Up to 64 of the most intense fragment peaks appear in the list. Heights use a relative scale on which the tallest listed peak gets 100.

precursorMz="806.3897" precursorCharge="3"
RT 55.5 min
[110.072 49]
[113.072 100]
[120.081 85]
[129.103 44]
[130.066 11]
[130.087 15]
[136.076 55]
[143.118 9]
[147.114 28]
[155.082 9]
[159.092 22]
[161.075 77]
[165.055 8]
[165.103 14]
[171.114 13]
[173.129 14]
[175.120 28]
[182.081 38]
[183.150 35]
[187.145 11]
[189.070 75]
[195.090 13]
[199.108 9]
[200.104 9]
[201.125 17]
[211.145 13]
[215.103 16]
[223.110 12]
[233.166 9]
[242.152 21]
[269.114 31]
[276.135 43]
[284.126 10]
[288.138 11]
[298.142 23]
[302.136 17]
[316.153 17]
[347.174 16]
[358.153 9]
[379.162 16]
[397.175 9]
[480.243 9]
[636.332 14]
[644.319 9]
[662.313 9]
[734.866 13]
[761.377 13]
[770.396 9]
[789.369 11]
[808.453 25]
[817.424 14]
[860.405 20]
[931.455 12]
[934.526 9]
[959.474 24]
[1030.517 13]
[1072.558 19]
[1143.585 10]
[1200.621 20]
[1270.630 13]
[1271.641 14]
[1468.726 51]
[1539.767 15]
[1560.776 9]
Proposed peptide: GMVDSLFQAPTGTGTHHAVLQSY
How sure: highly likely, 90%
PTMs: none | Formula: C106H161N29O34S | Theoretical neutral mass: 2416.1481 Da | Precursor mass error: -0.4 ppm | Precursor neutral mass: 2416.147 Da | Peptide ends: one end was not made by the enzyme
Peak identities:
[110.072 49] <immonium H>
[113.072 100] <n/a>
[120.081 85] <immonium F>
[129.103 44] <n/a>
[130.066 11] <n/a>
[130.087 15] <n/a>
[136.076 55] <immonium Y>
[143.118 9] <internal AV-CO>
[147.114 28] <n/a>
[155.082 9] <n/a>
[159.092 22] <n/a>
[161.075 77] <a(2)>
[165.055 8] <n/a>
[165.103 14] <n/a>
[171.114 13] <internal AV>
[173.129 14] <internal SL-CO>
[175.120 28] <n/a>
[182.081 38] <y(1)>
[183.150 35] <n/a>
[187.145 11] <n/a>
[189.070 75] <b(2)>
[195.090 13] <n/a>
[199.108 9] <internal PT>
[200.104 9] <internal QA>
[201.125 17] <internal SL>
[211.145 13] <n/a>
[215.103 16] <internal VD>
[223.110 12] <n/a>
[233.166 9] <n/a>
[242.152 21] <internal LQ>
[269.114 31] <y(2)>
[276.135 43] <internal FQ>
[284.126 10] <internal VDS-H2O>
[288.138 11] <b(3)>
[298.142 23] <internal DSL-H2O>
[302.136 17] <internal VDS>
[316.153 17] <internal DSL>
[347.174 16] <internal FQA>
[358.153 9] <n/a>
[379.162 16] <y(3)-H2O>
[397.175 9] <y(3)>
[480.243 9] <n/a>
[636.332 14] <n/a>
[644.319 9] <n/a>
[662.313 9] <n/a>
[734.866 13] <y(14)^2>
[761.377 13] <y(15)-H2O^2>
[770.396 9] <y(15)^2>
[789.369 11] <n/a>
[808.453 25] <n/a>
[817.424 14] <y(7)>
[860.405 20] <b(8)-H2O>
[931.455 12] <n/a>
[934.526 9] <n/a>
[959.474 24] <n/a>
[1030.517 13] <n/a>
[1072.558 19] <n/a>
[1143.585 10] <n/a>
[1200.621 20] <n/a>
[1270.630 13] <y(12)>
[1271.641 14] <y(12) 13C>
[1468.726 51] <y(14)>
[1539.767 15] <y(15)>
[1560.776 9] <n/a>

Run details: The protease used was trypsin. The data were collected using HCD fragmentation.